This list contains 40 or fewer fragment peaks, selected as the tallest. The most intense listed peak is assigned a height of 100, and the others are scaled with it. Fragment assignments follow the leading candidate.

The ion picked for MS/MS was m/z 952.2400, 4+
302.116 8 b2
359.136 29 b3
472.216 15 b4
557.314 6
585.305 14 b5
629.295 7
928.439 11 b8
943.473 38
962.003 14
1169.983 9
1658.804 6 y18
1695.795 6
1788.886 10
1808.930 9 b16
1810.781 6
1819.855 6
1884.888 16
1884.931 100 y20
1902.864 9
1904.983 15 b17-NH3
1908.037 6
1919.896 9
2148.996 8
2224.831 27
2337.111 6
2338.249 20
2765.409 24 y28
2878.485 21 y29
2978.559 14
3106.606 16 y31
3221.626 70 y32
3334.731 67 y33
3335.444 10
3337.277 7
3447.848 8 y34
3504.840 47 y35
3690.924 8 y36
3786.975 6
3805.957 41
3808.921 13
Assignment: DWGLIDEVIENRPASLIPEGATGVDLPHHSAAGVGGR (confidence 0.90)
Modified residues: none | Theoretical neutral mass: 3804.9183 Da | Mass error: +3.3 ppm | Bonds covered: 11 of 36 | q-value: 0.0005 | Stretches of unproven order: E7-V8, E10-L16, P18-E19, G20-R37

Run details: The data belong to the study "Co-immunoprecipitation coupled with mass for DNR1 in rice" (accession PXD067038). Organism of origin: Oryza sativa. The sample: strain: Zhonghua 11; genotype: pAct::DNR1-Flag transgenic; treatment: anti-Flag co-immunoprecipitation of DNR1-Flag; extract: anti-Flag immunoprecipitate, gel band. Peptides were generated by digestion with trypsin. The measurements used autoflex as the mass spectrometer and CID for fragmentation.